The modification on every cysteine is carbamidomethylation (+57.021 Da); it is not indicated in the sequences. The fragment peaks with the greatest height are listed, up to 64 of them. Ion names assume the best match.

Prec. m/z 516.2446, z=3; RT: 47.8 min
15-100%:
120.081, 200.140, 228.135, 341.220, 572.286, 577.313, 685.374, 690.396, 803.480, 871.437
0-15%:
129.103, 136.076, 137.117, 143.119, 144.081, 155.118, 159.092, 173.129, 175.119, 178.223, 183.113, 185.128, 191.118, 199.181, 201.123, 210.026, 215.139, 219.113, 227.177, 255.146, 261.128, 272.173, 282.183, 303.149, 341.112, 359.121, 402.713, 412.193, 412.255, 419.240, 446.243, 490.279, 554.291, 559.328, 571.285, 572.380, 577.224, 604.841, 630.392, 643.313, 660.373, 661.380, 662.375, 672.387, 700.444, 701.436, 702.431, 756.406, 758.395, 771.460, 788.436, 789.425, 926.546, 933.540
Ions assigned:
y1 +R(+10.01): 185.128
y3 +NL: 412.255
y4 +C: 572.286
y5 +L: 685.374
y6 +A: 756.406
y7 +D: 871.437
b2 +AF: 219.113
b5 +END: 577.224
a2: 191.118
internal END-H2O: 341.112
internal END: 359.121
immonium F: 120.081
Peptide matches:
#1 AFENDVDALCNLR(+10.01), 99%
Mods: a heavy SILAC label on R13
Formula: C58[13C]6H101N15[15N]4O23S
Calculated mass: 1545.7121 Da
Error: -0.1 ppm
Intensity explained: 22%
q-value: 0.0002
Protein match: Propionyl-CoA carboxylase beta chain, mitochondrial (PCCB, P05166)
Protein's organism: Homo sapiens
Observed mass: 1545.712 Da

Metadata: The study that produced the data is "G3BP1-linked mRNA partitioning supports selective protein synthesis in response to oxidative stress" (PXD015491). Species: Homo sapiens. The study asks how the stress granule nucleator G3BP1 partitions mRNAs and proteins under arsenite-induced oxidative stress in prostate cancer PC-3 cells. For proteomics, APEX proximity labelling compared heavy SILAC cells expressing APEX-G3BP1 with light SILAC cells expressing empty APEX vector, with or without arsenite. Biotinylated proteins were pulled down with streptavidin and the light and heavy samples were mixed per run. Recorded for this sample: strain: PC-3; material: cells; extract: streptavidin pull-down of APEX-biotinylated proteins; silac mix: light empty-vector APEX control and heavy APEX-G3BP1. The proteins underwent trypsin digestion. The mass spectrometer used was Orbitrap Fusion Lumos, with HCD as the fragmentation method.